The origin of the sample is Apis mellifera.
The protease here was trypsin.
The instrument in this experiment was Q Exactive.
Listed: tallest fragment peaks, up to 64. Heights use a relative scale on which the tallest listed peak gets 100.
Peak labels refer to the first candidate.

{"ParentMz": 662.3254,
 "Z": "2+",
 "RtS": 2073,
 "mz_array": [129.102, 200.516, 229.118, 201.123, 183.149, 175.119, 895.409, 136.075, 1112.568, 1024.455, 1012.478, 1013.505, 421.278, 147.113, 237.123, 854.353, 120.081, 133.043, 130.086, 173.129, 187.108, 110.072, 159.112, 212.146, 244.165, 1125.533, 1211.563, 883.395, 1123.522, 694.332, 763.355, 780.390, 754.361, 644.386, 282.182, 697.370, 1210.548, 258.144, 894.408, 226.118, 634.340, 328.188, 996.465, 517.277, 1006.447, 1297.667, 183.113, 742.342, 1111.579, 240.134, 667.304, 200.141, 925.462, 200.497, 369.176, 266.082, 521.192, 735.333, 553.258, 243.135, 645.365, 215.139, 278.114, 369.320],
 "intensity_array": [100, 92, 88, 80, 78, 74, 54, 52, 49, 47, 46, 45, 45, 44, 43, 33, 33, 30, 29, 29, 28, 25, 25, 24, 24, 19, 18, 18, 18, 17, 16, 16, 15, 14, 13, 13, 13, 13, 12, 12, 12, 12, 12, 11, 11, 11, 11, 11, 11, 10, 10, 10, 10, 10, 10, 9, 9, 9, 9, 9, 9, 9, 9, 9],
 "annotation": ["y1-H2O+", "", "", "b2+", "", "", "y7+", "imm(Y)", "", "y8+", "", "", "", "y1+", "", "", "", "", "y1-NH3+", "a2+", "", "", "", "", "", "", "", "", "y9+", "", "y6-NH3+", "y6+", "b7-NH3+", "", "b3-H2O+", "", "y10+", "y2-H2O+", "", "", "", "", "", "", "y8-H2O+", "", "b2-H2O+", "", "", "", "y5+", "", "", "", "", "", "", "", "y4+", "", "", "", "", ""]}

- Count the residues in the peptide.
  Peptide length = 11 residues.

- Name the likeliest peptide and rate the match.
  ISVEDINNYEK
Confidence: confident